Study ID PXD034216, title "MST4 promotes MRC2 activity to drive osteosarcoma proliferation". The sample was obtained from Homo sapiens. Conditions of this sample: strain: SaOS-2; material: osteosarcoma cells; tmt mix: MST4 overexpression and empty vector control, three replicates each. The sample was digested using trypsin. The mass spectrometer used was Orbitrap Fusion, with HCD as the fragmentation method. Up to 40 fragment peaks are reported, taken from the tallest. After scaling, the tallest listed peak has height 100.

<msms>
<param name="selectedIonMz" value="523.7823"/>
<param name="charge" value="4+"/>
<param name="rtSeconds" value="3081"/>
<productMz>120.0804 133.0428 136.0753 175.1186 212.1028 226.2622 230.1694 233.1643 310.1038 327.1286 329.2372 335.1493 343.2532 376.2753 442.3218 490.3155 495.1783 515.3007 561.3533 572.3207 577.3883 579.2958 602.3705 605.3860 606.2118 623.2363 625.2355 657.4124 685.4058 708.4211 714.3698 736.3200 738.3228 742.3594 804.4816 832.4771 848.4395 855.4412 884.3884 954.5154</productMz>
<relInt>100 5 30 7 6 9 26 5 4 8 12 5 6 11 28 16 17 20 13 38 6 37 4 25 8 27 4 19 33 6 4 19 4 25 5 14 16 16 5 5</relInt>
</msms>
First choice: [+229.1629]-AYDYLVQNTSFANK[+229.1629]
Confidence: very strong
Calculated monoisotopic mass: 2091.1043 Da | Backbone bonds with an ion: 8 of 13 | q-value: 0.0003 | From protein: Tripeptidyl-peptidase 2 (TPP2, P29144) | Position in protein: 507-520 | Protein's organism: Homo sapiens
Ion assignments:
ion	m/z
y1 +K[+229.1629]	376.2753
y2 +N	490.3155
y3 +A	561.3533
y4 +F	708.4211
b3 +[+229.1629]-AYD	579.2958
b4 +Y	742.3594
b5 +L	855.4412
b6 +V	954.5154
immonium F	120.0804
immonium Y	136.0753
whole tag	230.1694